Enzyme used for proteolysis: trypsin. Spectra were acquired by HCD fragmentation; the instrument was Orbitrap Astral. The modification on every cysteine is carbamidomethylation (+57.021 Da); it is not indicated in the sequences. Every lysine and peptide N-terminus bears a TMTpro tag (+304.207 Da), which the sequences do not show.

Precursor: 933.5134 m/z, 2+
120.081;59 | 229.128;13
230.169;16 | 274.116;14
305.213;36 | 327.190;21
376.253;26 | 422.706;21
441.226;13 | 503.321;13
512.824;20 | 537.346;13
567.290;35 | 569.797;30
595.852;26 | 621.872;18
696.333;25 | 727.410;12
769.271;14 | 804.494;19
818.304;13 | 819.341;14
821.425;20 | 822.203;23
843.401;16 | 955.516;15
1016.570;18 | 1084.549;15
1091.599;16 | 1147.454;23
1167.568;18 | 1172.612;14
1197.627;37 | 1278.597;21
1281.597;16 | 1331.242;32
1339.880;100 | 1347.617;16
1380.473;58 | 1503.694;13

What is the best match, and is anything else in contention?
1. MMEFLQLMSK | 98%

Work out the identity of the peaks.
| m/z | ion |
|---|---|
| 120.081 | F immonium |
| 305.213 | cleaved tag |
| 567.290 | b2 |
| 696.333 | b3 |
| 843.401 | b4 |
| 1084.549 | b6 |
| 1197.627 | b7 |

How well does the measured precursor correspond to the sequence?
The computed m/z is 933.5128; the error is therefore +0.7 ppm.

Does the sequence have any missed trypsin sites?
It has none.